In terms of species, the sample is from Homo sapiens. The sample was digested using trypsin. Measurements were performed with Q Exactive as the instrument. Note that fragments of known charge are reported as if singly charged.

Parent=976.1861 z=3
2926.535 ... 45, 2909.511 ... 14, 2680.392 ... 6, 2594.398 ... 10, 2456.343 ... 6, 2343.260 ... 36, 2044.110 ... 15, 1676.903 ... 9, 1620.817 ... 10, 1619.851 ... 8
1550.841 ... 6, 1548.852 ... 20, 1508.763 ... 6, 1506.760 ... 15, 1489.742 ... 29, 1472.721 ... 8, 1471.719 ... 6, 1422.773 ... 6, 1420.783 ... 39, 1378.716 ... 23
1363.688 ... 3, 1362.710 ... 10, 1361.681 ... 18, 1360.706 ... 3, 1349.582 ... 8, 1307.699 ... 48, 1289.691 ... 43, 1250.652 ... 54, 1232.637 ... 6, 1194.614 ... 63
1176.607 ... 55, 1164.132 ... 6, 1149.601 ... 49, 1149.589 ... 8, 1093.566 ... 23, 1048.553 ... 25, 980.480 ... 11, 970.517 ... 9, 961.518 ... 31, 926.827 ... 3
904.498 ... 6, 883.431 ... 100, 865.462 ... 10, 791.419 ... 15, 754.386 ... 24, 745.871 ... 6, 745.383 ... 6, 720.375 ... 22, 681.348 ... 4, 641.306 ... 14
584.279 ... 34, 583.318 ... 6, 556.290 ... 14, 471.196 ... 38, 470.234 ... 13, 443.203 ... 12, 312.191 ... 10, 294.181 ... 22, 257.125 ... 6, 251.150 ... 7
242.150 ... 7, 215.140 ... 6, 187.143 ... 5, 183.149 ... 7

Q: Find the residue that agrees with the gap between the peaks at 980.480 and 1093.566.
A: Here the gap is 113.086, a match for leucine or isoleucine (L/I) with its residue mass of 113.084.

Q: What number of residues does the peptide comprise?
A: 27 amino acid residues.

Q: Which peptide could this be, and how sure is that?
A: DFAHLGLEPITLLQQTTSGLAHLHSLN
Certainty: very strong

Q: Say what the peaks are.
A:
187.143: internal IT-CO
215.140: internal IT
242.150: internal LQ
251.150: internal HL
257.125: internal QQ
294.181: internal PIT-H2O
312.191: internal PIT
443.203: a4
470.234: y4
471.196: b4
556.290: a5
583.318: y5
584.279: b5
641.306: b6
681.348: y13-NH3++
720.375: y6
745.383: y14-NH3++
754.386: b7
791.419: y7
883.431: b8
904.498: y8
961.518: y9
970.517: precursor-NH3+++
980.480: b9
1048.553: y10
1093.566: b10
1149.601: y11
1176.607: b11-H2O
1194.614: b11
1232.637: y12-H2O
1250.652: y12
1289.691: b12-H2O
1307.699: b12
1360.706: y13-H2O
1361.681: y13-NH3
1378.716: y13
1420.783: b13
1489.742: y14-NH3
1506.760: y14
1548.852: b14
1619.851: y15
1676.903: b15
2044.110: y19
2343.260: y22
2456.343: y23
2594.398: b24
2926.535: precursor

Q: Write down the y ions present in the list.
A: y4, y5, y6, y7, y8, y9, y10, y11, y12, y13, y14, y15, y19, y22 and y23.

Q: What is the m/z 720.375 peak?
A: The m/z 720.375 peak is y6, meaning the last 6 residues (HLHSLN), charge 1+.